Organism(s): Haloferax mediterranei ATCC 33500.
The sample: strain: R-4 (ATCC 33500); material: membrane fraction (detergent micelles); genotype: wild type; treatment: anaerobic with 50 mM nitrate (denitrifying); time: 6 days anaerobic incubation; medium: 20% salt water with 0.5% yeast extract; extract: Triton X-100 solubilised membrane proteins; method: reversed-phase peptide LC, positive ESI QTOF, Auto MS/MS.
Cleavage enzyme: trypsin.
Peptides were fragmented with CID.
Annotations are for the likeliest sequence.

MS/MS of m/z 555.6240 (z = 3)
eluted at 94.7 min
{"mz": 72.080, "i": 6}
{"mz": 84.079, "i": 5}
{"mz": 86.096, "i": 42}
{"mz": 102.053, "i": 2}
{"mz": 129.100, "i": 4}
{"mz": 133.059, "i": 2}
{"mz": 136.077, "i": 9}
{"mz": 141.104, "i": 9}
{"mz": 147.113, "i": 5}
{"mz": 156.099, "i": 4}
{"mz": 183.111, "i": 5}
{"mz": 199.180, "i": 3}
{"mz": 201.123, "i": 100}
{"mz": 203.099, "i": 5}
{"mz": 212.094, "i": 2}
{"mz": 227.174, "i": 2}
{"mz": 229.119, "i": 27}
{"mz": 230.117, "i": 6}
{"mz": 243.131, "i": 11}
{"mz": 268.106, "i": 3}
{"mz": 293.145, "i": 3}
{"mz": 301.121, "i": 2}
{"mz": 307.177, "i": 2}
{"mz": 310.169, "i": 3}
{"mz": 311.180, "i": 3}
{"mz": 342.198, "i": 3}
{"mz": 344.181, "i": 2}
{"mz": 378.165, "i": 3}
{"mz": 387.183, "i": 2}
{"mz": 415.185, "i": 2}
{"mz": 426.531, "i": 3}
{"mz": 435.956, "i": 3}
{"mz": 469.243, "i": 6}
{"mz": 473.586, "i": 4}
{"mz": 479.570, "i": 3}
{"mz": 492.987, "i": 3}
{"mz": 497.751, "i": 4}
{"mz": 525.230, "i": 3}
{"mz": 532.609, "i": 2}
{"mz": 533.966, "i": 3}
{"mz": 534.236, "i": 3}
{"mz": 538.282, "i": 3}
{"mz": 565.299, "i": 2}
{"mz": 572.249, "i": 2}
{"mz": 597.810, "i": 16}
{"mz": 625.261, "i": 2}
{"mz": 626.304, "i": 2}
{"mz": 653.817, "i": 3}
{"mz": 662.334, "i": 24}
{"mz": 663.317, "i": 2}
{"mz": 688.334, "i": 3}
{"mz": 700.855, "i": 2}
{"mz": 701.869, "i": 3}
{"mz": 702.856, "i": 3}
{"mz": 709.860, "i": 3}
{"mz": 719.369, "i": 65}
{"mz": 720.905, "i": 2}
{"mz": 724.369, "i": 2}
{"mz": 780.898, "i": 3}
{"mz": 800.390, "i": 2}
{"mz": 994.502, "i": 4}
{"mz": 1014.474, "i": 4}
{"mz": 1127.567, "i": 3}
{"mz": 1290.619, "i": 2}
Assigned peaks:
- y1, 147.113
- y4, 538.282
- y7^2+, 469.243
- y8, 994.502
- y8^2+, 497.751
- y10^2+, 597.810
- y11^2+, 662.334
- b2, 229.119
- b3, 342.198
- b10, 1127.567
- y2-17, 293.145
- y11-17^2+, 653.817
- y12-18^2+, 709.860
- a2, 201.123
- internal-IL-28, 199.180
- internal-IL, 227.174
- internal-LET, 344.181
- internal-YVD, 378.165
- immonium V, 72.080
- immonium L/I, 86.096
- immonium Y, 136.077
Interpretation: DILETVGHYVDIYK [confident, 99%]
Mods: none | Molecular formula: C77H117N17O24 | Theoretical neutral mass: 1663.8457 Da | Precursor error: +2.7 ppm | Share of listed intensity explained: 57% | Bond coverage: 7 of 13 | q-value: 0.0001 | Protein match: Phosphosulfolactate synthase (HFX_5167, I3R9U1) | Protein positions: 43-56